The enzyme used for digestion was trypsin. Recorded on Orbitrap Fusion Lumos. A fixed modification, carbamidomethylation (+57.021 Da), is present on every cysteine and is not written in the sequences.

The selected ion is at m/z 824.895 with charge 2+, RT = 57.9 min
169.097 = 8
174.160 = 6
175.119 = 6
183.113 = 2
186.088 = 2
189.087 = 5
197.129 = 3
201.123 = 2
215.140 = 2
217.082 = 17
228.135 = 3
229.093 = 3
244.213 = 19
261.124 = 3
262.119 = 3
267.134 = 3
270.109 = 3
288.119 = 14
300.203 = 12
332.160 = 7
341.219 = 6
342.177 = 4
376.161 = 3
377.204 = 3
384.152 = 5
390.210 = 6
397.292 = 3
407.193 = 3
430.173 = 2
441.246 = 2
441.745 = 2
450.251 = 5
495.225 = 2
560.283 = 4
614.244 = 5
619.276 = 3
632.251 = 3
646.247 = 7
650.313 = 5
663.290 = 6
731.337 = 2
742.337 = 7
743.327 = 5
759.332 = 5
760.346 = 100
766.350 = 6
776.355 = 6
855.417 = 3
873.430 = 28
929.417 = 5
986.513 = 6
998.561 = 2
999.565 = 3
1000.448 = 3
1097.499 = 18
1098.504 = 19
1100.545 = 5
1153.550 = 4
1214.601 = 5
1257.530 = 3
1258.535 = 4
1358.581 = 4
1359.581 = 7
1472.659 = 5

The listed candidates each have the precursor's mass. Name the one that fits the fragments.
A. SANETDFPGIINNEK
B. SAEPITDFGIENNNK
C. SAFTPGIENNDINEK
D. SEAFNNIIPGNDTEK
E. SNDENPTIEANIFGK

Select D (SEAFNNIIPGNDTEK).

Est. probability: 99%
Explained peaks: a2 at 189.087 | b2 at 217.082 | int. NI at 228.135 | int. NN at 229.093 | int. FN at 262.119 | b3-H2O at 270.109 | b3 at 288.119 | int. NII at 341.219 | int. NNI at 342.177 | int. FNN at 376.161 | y3 at 377.204 | int. PGND at 384.152 | int. PGNDTE at 614.244 | b6-NH3 at 646.247 | y6 at 663.290 | y7-H2O at 742.337 | y7-NH3 at 743.327 | b7-NH3 at 759.332 | y7 at 760.346 | b7 at 776.355 | y8-H2O at 855.417 | y8 at 873.430 | y10 at 1100.545 | y11 at 1214.601